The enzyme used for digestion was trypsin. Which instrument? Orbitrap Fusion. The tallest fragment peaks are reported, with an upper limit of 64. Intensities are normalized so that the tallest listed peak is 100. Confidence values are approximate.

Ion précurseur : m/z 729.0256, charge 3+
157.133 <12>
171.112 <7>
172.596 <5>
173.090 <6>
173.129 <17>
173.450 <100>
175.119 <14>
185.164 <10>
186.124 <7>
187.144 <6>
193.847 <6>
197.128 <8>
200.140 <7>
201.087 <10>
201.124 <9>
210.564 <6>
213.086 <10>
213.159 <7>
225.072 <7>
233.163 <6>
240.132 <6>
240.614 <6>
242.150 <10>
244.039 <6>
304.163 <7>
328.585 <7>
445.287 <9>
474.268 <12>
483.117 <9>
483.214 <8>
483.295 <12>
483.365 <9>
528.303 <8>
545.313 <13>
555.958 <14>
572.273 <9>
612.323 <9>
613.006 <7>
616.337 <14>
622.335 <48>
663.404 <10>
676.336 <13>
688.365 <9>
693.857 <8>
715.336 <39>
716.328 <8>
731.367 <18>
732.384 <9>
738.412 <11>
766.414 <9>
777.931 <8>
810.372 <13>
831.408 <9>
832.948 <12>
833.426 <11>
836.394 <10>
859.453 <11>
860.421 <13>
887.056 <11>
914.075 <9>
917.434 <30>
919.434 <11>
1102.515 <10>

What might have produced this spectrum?
1) AELTLVEPTEGQGEDAAAVER - 0.99

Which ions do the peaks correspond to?
175.119 y1, 304.163 y2, 474.268 y4, 545.313 y5, 616.337 y6, 731.367 y7, 860.421 y8, 917.434 y9, 1102.515 y11, 715.336 y14²⁺, 201.087 b2, 528.303 b5, 738.412 b7-H2O, 173.090 a2, 242.150 internal AAV